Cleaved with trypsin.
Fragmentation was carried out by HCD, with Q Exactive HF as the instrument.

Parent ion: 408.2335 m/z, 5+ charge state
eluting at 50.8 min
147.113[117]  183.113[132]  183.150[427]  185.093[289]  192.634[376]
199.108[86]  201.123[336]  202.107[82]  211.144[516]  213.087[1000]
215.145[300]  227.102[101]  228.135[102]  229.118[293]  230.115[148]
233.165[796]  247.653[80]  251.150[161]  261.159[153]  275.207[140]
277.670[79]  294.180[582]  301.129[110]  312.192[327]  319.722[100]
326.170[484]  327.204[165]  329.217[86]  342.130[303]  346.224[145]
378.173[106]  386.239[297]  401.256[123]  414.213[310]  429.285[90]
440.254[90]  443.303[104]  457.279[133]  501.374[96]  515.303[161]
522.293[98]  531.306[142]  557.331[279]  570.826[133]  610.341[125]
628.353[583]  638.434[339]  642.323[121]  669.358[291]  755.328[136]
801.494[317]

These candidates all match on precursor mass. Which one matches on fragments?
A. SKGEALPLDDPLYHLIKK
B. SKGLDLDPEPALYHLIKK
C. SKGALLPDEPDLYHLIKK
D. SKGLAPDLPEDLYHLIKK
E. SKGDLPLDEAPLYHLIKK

The answer is D.

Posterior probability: 99%
Annotation:
| m/z | ion |
|---|---|
| 147.113 | y1 |
| 199.108 | b2-NH3 |
| 275.207 | y2 |
| 277.670 | b6^2 |
| 319.722 | y5^2 |
| 326.170 | b7-H2O^2 |
| 342.130 | internal-PED |
| 386.239 | b4 |
| 401.256 | y6^2 |
| 414.213 | internal-LYH |
| 429.285 | a5 |
| 440.254 | b9^2 |
| 457.279 | b5 |
| 501.374 | y4 |
| 515.303 | y8^2 |
| 570.826 | y9-H2O^2 |
| 628.353 | y10^2 |
| 638.434 | y5 |
| 669.358 | b7 |
| 801.494 | y6 |